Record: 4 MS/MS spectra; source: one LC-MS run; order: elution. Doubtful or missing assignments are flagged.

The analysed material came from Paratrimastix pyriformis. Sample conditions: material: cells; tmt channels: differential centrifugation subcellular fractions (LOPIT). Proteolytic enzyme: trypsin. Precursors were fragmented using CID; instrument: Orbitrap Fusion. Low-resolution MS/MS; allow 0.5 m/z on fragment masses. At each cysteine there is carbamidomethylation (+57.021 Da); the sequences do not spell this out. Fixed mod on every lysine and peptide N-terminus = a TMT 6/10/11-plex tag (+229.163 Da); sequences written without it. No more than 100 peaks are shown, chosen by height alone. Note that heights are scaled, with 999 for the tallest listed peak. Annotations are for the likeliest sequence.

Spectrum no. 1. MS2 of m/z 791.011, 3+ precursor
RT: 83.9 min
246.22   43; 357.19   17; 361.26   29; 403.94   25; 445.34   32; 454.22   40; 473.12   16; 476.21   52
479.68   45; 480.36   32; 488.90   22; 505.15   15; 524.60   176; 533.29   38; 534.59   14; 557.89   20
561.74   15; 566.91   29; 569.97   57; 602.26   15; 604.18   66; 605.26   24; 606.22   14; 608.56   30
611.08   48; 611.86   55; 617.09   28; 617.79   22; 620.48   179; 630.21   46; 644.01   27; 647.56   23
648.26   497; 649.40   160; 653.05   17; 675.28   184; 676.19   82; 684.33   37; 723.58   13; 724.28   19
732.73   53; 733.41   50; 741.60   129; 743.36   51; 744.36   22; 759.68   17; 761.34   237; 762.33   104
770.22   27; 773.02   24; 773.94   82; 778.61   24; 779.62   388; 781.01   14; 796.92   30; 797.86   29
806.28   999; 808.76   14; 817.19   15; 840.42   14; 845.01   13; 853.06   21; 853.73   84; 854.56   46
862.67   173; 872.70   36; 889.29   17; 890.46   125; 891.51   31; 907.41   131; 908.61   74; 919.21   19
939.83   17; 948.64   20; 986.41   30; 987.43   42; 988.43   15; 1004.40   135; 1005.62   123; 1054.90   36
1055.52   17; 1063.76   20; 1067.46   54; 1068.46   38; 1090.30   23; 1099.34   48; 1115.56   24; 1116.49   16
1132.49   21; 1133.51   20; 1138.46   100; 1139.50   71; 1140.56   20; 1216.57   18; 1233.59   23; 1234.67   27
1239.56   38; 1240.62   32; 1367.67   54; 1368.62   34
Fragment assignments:
246.22	y2 +AR
361.26	y3 +D
476.21	y4 +D
533.29	y5 +G
648.26	y6 +N(+0.98)
761.34	y7 +L
890.46	y8 +E
1004.40	y9 +N
1132.49	y10 +Q
566.91	y10^2
1233.59	y11 +T
604.18	b3 +CDV
675.28	b4 +A
907.41	b6 +MT
1067.46	b7 +C
1138.46	b8 +A
1239.56	b9 +T
620.48	b9^2
1367.67	b10 +Q
684.33	b10^2
741.60	b11^2 +N
862.67	b13^2 +EL
630.21	y6-H2O
743.36	y7-H2O
986.41	y9-H2O
987.43	y9-NH3
806.28	b5 or b12^2
605.26	b3 isotope
649.40	y6 isotope
676.19	b4 isotope
762.33	y7 isotope
891.51	y8 isotope
908.61	b6 isotope
988.43	y9-NH3 isotope
1068.46	b7 isotope
1139.50	b8 isotope
1240.62	b9 isotope
1368.62	b10 isotope
Candidate peptides:
1. CDVAMTCATQNELN(+0.98)GDDAR (prob. 0.95)
Mods: deamidation on N14
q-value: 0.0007
Precursor neutral mass: 2370.011 Da

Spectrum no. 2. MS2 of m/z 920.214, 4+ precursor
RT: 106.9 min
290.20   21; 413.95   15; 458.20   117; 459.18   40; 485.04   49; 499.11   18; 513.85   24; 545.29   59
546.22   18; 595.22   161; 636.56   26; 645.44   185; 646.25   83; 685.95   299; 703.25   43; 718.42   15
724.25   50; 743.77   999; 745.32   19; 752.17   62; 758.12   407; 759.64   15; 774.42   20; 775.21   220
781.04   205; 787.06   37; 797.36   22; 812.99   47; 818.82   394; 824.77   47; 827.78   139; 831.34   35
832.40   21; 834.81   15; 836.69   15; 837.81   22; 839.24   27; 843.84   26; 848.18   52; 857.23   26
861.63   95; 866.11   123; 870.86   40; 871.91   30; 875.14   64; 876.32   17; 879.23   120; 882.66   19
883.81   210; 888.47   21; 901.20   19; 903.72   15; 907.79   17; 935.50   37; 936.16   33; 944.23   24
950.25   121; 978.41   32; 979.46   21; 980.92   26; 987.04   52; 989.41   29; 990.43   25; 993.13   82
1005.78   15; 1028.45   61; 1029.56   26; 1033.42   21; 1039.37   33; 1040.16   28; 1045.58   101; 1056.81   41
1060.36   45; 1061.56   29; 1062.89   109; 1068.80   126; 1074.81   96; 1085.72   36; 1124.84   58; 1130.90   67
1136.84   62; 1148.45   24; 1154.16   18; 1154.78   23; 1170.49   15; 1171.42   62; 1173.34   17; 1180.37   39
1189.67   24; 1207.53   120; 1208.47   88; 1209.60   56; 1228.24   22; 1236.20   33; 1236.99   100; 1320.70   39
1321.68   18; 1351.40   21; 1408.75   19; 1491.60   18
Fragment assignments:
290.20	y3 +AAE
458.20	y5 +PA
545.29	y6 +S
703.25	y8 +GT
831.34	y9 +Q
978.41	y10 +F
1207.53	y12 +N(+0.98)N
1320.70	y13 +I
645.44	b9^2
743.77	b11^2 +PV
827.78	b13^2 +PA
1085.72	b18^2
1236.20	b21^2 +TSI
459.18	y5 isotope
546.22	y6 isotope
832.40	y9 isotope
979.46	y10 isotope
1208.47	y12 isotope
1321.68	y13 isotope
Candidate peptides:
1. KAPAAAGYTPVPASENADTSIN(+0.98)NFQGTSPAAAE (prob. 0.35)
2. KAPAAAGYTPVPASENADTSINN(+0.98)FQGTSPAAAE (prob. 0.30)
3. KAPAAAGYTPVPASENADTSINNFQ(+0.98)GTSPAAAE (prob. 0.20)
4. KAPAAAGYTPVPASEN(+0.98)ADTSINNFQGTSPAAAE (prob. 0.10)
Protein's organism: Paratrimastix pyriformis
Precursor neutral mass: 3676.827 Da

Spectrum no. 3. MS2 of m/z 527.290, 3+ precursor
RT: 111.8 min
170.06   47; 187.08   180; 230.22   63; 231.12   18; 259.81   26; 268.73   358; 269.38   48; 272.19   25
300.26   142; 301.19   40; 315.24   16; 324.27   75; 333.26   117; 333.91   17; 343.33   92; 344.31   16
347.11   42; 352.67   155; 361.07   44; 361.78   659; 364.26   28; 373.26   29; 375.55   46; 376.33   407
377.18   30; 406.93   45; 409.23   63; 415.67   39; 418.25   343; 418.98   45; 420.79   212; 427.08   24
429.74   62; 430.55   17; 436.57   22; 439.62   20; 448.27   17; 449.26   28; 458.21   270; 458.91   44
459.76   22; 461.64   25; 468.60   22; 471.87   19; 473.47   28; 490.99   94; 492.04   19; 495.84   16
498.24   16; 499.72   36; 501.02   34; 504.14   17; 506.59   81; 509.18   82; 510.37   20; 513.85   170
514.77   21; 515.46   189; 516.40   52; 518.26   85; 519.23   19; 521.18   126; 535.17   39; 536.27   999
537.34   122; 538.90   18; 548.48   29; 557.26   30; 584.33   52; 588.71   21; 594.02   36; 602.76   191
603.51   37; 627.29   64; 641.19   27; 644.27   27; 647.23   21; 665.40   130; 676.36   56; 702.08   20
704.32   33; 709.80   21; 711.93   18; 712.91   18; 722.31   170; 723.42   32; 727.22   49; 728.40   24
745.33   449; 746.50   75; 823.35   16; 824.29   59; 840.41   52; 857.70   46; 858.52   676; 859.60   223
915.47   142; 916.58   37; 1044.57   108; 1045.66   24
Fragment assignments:
376.33	y1 +K
536.27	y2 +C
268.73	y2^2
665.40	y3 +E
333.26	y3^2
722.31	y4 +G
361.78	y4^2
418.25	y5^2 +L
343.33	b1 +L
745.33	b4 +WN(+0.98)T
373.26	b4^2
858.52	b5 +L
429.74	b5^2
915.47	b6 +G
458.21	b6^2
1044.57	b7 +E
602.76	b8^2 +C
352.67	y4-H2O^2
420.79	b5-H2O^2
513.85	b7-H2O^2
377.18	y1 isotope
537.34	y2 isotope
723.42	y4 isotope
746.50	b4 isotope
859.60	b5 isotope
916.58	b6 isotope
1045.66	b7 isotope
Candidate peptides:
1. LWN(+0.98)TLGECK (prob. 0.95)
Mods: deamidation on N3
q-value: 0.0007
Protein's organism: Paratrimastix pyriformis
Precursor neutral mass: 1578.848 Da

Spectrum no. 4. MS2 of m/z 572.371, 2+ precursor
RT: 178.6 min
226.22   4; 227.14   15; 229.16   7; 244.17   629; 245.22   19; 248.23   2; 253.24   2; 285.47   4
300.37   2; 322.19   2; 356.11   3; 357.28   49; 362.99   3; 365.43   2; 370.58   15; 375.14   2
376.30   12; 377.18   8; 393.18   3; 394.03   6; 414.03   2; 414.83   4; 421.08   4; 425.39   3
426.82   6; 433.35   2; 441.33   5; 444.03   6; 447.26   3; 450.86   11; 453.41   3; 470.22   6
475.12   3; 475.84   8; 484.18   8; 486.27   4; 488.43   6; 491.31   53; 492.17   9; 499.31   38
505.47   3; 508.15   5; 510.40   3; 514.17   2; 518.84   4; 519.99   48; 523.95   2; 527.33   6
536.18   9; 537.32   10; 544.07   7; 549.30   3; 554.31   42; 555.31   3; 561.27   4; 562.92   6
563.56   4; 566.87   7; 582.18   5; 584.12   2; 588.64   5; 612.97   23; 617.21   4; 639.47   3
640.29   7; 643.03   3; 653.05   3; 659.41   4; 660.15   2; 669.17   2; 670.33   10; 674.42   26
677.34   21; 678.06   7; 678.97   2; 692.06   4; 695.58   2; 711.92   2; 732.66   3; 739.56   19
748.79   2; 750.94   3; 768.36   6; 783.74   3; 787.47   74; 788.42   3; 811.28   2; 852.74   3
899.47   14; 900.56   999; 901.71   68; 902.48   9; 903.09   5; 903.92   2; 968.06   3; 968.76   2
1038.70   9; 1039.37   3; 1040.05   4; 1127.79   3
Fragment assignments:
244.17	y2 +PQ
357.28	y3 +L
674.42	b4
787.47	b5 +L
900.56	b6 +L
499.31	a3
788.42	b5 isotope
901.71	b6 isotope
Candidate peptides:
1. ALLFLLPQ (prob. 0.75)
2. none of these (prob. 0.25)
Precursor neutral mass: 1142.727 Da